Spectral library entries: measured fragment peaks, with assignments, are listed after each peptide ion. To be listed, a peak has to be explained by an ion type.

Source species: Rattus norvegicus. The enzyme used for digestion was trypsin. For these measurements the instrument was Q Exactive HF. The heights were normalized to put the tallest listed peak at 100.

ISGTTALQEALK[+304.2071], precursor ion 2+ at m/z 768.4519
173.128	83	a2
201.123	23	b2
240.134	9	b3-H2O
305.214	25	whole tag
311.134	13	int(QEA-H2O)
329.145	14	int(QEA)
442.231	8	b5-H2O
451.320	100	y1
513.267	27	b6-H2O
531.278	15	b6
564.404	55	y2
635.441	65	y3
746.475	10	y4-H2O
764.484	61	y4
874.532	11	y5-H2O
875.515	29	y5-NH3
892.542	57	y5
1005.627	41	y6
1076.663	17	y7
Assignment confidence: 0.99

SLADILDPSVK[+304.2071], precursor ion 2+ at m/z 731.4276
173.128	26	a2
185.092	2	int(PS)
187.071	2	int(AD)
201.123	37	b2
229.118	5	int(DI)
254.149	3	b3-H2O
272.160	9	b3
300.155	10	int(LAD)
305.214	7	whole tag
342.202	3	int(DIL)
369.177	10	b4-H2O
387.187	33	b4
451.320	42	y1
472.277	7	a5
482.261	6	b5-H2O
500.271	8	b5
550.388	11	y2
637.421	11	y3
716.462	4	y4-H2O
734.473	100	y4
849.500	21	y5
962.585	12	y6
Assignment confidence: 0.99

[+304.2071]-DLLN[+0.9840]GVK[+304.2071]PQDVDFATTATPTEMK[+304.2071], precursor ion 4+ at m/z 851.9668
120.081	13	immonium F
171.113	3	int(TP-CO)
173.092	2	int(AT)
181.097	2	int(TP-H2O)
199.108	3	int(TP)
226.119	3	int(PQ)
305.215	6	whole tag
341.146	5	int(PQD)
420.241	5	b1
440.214	3	int(PQDV)
451.320	22	y1
533.326	6	b2
555.241	11	int(PQDVD)
582.360	15	y2
589.399	3	int(GVK[+304.2071])
646.410	12	b3
702.309	2	int(PQDVDF)
711.403	11	y3
715.432	6	b8-NH3 2+
761.437	16	b4
812.451	11	y4
818.459	5	b5
891.494	3	y5-H2O
909.504	53	y5
917.528	5	b6
1010.553	10	y6
1063.576	4	y7-H2O
1081.592	3	y7
1321.835	4	a7
1331.820	6	b7-H2O
1349.829	100	b7
1574.942	6	b9
1689.968	17	b10
1789.036	11	b11
1886.051	2	b12-H2O
1904.063	39	b12
2023.139	4	a13
2051.132	15	b13
2122.170	15	b14
2205.207	5	b15-H2O
2223.218	5	b15
2306.254	7	b16-H2O
2377.300	2	b17-H2O
Assignment confidence: 0.99

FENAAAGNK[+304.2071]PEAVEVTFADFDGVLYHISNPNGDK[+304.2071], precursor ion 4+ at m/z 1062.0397
110.071	10	immonium H
120.081	49	immonium F
186.087	10	int(NA)
227.103	11	int(PE)
249.123	16	a2
257.124	9	int(NAA)
277.118	28	b2
298.141	24	int(PEA)
305.215	22	whole tag
391.161	29	b3
397.209	12	int(PEAV)
451.320	40	y1
462.198	19	b4
513.278	8	int(VLYH)
526.251	17	int(PEAVE)
533.236	14	b5
547.353	8	int(NK[+304.2071])
604.374	30	int(GNK[+304.2071])
623.369	16	y3
675.411	34	int(AGNK[+304.2071])
737.412	9	y4
834.464	100	y5
948.506	28	y6
1035.540	80	y7
1148.627	37	y8
1190.613	17	b9-NH3
1285.683	63	y9
1448.747	32	y10
1561.830	28	y11
1717.920	39	y13
1732.888	11	b14
1832.946	17	y14
1980.016	28	y15
2095.042	21	y16
2166.080	32	y17
2313.148	33	y18
2396.175	9	b20-NH3
2513.264	24	y20
2625.294	9	y21-NH3
2642.315	24	y21
2741.367	11	y22
2812.414	10	y23
3021.498	9	y25-NH3
3038.507	33	y25
3641.874	23	y28
3712.915	20	y29
3783.961	10	y30
Assignment confidence: 0.99

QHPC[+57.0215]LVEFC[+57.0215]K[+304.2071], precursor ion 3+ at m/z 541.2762
110.071	18	immonium H
120.081	100	immonium F
230.096	3	int(PC[+57.0215]-CO)
248.114	11	b2-H2O
249.098	14	b2-NH3
258.091	14	int(PC[+57.0215])
266.125	10	b2
305.214	13	whole tag
371.175	19	int(PC[+57.0215]L)
451.320	72	y1
470.243	10	int(PC[+57.0215]LV)
505.197	5	b4-H2O
506.181	10	b4-NH3
523.208	14	b4
594.323	5	y2-NH3
599.285	10	int(PC[+57.0215]LVE)
608.297	11	a5
611.350	62	y2
618.282	7	b5-H2O
619.264	11	b5-NH3
636.292	24	b5
707.366	4	a6
717.350	5	b6-H2O
718.334	7	b6-NH3
735.361	13	b6
758.419	18	y3
836.406	3	a7
846.393	8	b7-H2O
847.378	8	b7-NH3
864.403	11	b7
869.451	5	y4-H2O
887.462	6	y4
Assignment confidence: 0.99

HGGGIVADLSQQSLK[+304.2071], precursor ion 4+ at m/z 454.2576
110.071	40	immonium H
173.128	7	int(LS-CO)
183.113	2	int(LS-H2O)
187.071	6	int(AD)
195.087	16	b2
198.087	5	int(SQ-H2O)
201.123	16	int(LS)
216.098	14	int(SQ)
229.118	5	int(DL)
234.098	4	b3-H2O
252.109	4	b3
257.124	3	int(QQ)
286.140	5	int(VAD)
298.138	4	int(DLS-H2O)
300.155	3	int(ADL)
305.214	7	whole tag
309.131	31	b4
316.150	3	int(DLS)
326.145	2	int(SQQ-H2O)
344.156	3	int(SQQ)
387.188	2	int(ADLS)
394.220	40	a5
404.203	2	b5-H2O
422.214	87	b5
451.319	100	y1
493.288	10	a6
521.283	43	b6
564.326	3	a7
564.403	32	y2
592.320	10	b7
633.425	3	y3-H2O
651.436	37	y3
689.336	3	b8-H2O
707.347	42	b8
761.484	6	y4-H2O
762.467	8	y4-NH3
779.494	8	y4
820.431	5	b9
889.452	3	b10-H2O
889.542	6	y5-H2O
907.462	2	b10
Assignment confidence: 0.99